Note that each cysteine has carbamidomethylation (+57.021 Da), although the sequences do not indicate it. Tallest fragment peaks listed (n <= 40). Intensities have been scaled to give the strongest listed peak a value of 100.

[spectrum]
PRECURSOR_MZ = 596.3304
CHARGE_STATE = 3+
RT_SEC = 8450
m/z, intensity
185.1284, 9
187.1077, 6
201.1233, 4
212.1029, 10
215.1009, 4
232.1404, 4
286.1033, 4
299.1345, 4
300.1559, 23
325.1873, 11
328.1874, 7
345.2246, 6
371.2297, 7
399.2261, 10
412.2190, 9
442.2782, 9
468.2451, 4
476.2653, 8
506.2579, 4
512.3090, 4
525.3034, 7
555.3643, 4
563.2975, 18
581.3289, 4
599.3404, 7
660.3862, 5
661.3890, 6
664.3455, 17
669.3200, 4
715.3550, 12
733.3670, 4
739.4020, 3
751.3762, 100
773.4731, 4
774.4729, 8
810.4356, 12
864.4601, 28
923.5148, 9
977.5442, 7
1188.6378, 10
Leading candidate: ALDVLSPNLISTSMLGR, 99%
Molecular formula: C77H135N21O25S | Calculated mass: 1785.9659 Da | Intensity explained: 84% | Cleavages seen: 13 of 16 | From protein: Ribonuclease H2 subunit A (RNASEH2A, O75792) | Protein positions: 92-108 | Residues the ladder does not order: A1-L2, P7-N8, G16-R17
Labelled peaks: y7 (751.3762) | y8 (864.4601) | b3 (300.1559) | y5 (563.2975) | y6 (664.3455) | b8 (810.4356) | internal-PNL (325.1873) | internal-PN (212.1029) | b4 (399.2261) | y11 (1188.6378) | b2 (185.1284) | internal-LSPN (412.2190) | b9 (923.5148) | y4 (476.2653) | y9 (977.5442) | internal-PNLIS (525.3034) | a4 (371.2297) | b6 (599.3404) | internal-LDV (328.1874) | internal-DV-CO (187.1077) | y3 (345.2246) | b5 (512.3090) | internal-DV (215.1009) | y2 (232.1404) | y7-H2O (733.3670) | internal-SPN (299.1345) | internal-LS (201.1233) | b6-H2O (581.3289)

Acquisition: Origin (species): Homo sapiens. Experimental condition: run type: fraction series; material: cell lysate tryptic digest; method: 2D SCX-RP UHPLC-MS/MS, long gradients; fraction: SCX 20 mM salt step. Dissociation method: HCD.